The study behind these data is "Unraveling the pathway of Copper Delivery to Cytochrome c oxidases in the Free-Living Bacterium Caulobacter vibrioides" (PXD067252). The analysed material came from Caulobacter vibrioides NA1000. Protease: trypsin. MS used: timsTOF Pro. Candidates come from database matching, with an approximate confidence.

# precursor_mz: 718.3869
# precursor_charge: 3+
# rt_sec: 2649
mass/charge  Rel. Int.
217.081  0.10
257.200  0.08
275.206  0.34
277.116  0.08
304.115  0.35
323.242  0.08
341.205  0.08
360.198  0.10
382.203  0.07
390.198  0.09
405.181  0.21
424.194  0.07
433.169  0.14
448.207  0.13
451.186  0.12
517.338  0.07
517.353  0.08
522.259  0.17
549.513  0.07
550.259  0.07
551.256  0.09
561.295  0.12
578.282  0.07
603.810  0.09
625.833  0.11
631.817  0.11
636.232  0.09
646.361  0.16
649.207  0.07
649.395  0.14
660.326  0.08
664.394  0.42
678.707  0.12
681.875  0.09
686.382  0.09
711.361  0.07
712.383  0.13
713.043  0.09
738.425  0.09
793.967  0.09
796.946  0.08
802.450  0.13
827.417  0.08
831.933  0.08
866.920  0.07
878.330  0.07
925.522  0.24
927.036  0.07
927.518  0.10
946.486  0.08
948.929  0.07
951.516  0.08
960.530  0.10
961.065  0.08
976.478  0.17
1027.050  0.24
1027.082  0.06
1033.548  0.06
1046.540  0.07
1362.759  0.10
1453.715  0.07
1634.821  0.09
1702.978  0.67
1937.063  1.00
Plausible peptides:
* TDSFVQILKDNDLFELKK (confidence 99%)
PTMs: none | Elemental formula: C98H157N23O31 | Error: -1.3 ppm | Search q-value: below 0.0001 | Source protein: SapC surface layer protein (CCNA_00215, A0A0H3C4Q7) | Organism: Caulobacter vibrioides | Precursor neutral mass: 2152.139 Da | Residues whose order the peaks leave open: T1-D2, L8-K9, D10-L13, E15-L16
Ions assigned:
1937.063: y16
1702.978: y14
664.394: y5
304.115: b3
275.206: y2
925.522: y15(2+)
646.361: y16(3+)
433.169: b4-H2O
712.383: prec-H2O(3+)
802.450: y13(2+)
451.186: b4
561.295: y9(2+)
217.081: b2
960.530: y16-NH3(2+)
1362.759: y11
390.198: int. LFE
681.875: y11(2+)
738.425: y12(2+)
277.116: int. FE
550.259: b5
517.338: y4